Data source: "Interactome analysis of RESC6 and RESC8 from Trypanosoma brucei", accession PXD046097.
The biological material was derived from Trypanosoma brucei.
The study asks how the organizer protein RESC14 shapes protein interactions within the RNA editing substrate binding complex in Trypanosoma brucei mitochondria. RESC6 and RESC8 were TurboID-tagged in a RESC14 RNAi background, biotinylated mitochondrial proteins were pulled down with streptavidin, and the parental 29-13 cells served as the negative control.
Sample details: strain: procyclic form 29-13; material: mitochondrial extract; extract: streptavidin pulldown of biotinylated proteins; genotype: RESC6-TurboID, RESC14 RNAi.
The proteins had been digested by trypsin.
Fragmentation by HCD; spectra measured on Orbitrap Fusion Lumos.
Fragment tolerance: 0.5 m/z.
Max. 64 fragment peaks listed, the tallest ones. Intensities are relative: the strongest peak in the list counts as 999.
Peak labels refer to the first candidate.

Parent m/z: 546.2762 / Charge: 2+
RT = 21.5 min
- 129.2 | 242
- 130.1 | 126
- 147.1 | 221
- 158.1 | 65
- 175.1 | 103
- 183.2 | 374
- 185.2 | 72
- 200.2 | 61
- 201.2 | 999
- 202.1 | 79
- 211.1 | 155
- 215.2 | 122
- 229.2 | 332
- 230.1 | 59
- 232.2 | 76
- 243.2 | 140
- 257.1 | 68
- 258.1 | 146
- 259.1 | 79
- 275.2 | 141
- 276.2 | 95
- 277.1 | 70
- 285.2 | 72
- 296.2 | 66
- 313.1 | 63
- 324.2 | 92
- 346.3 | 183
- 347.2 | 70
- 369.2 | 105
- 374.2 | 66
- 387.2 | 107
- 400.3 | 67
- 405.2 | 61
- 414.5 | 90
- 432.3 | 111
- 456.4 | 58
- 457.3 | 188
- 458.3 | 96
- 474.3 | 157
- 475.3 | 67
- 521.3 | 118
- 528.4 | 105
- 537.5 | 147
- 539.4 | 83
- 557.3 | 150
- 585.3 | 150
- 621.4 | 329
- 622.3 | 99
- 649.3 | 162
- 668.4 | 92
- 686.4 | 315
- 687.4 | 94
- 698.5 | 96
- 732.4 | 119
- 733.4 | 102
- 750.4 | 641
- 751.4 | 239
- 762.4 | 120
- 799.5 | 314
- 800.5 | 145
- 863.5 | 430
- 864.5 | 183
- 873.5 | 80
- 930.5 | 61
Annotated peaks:
  147.1 y1 +K
  275.2 y2 +Q
  346.3 y3 +A
  474.3 y4 +Q
  621.4 y5 +M(+15.99)
  750.4 y6 +E
  863.5 y7 +I
  432.3 y7^2
  229.2 b2 +EV
  129.2 y1-H2O
  257.1 y2-H2O
  456.4 y4-H2O
  457.3 y4-NH3
  732.4 y6-H2O
  211.1 b2-H2O
  324.2 b3-H2O
  799.5 b7-H2O
  201.2 a2
  537.5 p-H2O^2
  475.3 y4 13C
  622.3 y5 13C
  751.4 y6 13C
  800.5 b7-H2O 13C
  864.5 y7 13C
Rank 1: EVIEM(+15.99)QAQK
Assignment confidence: 99%
Theoretical neutral mass: 1090.5329 Da; Share of listed intensity explained: 57%; Cleavages seen: 7 of 8; Stretches of unproven order: E1-V2